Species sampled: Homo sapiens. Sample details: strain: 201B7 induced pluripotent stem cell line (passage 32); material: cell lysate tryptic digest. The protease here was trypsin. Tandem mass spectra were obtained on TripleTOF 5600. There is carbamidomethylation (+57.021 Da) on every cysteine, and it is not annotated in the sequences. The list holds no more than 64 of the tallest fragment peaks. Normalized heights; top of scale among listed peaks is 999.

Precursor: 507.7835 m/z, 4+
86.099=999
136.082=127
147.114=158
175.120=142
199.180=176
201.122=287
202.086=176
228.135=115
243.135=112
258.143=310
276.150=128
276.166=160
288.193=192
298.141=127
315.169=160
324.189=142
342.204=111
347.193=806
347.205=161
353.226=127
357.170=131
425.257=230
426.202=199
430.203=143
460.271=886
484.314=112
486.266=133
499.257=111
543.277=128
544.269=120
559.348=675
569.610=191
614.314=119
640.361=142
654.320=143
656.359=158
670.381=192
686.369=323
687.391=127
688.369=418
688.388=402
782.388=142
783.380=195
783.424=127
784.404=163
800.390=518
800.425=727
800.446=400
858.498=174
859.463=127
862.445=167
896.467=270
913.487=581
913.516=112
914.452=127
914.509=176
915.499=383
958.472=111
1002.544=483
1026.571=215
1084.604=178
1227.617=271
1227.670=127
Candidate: KLELSDNIISGGLEVLAEK
Match confidence: confident, 99%
Close rivals: none close
Modified residues: none
Formula: C89H154N22O31
Calculated monoisotopic mass: 2027.1150 Da
Explained intensity: 58%
Bond coverage: 14 of 18
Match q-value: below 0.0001
Organism: Homo sapiens
Measured neutral mass: 2027.105 Da
Stretches of unproven order: K1-L4, S5-D6
Explained peaks:
147.114	y1+
276.150	y2+
347.193	y3+
460.271	y4+
559.348	y5+
688.388	y6+
858.498	y8+
915.499	y9+
1002.544	y10+
484.314	b4+
686.369	b6+
800.425	b7+
913.487	b8+
1026.571	b9+
1227.670	b12+
258.143	y2-H2O+
670.381	y6-H2O+
783.380	b7-NH3+
896.467	b8-NH3+
201.122	internal LS
228.135	internal NI
243.135	internal LE
315.169	internal ISGG
324.189	internal LEV-H2O
342.204	internal LEV
86.099	imm(L/I)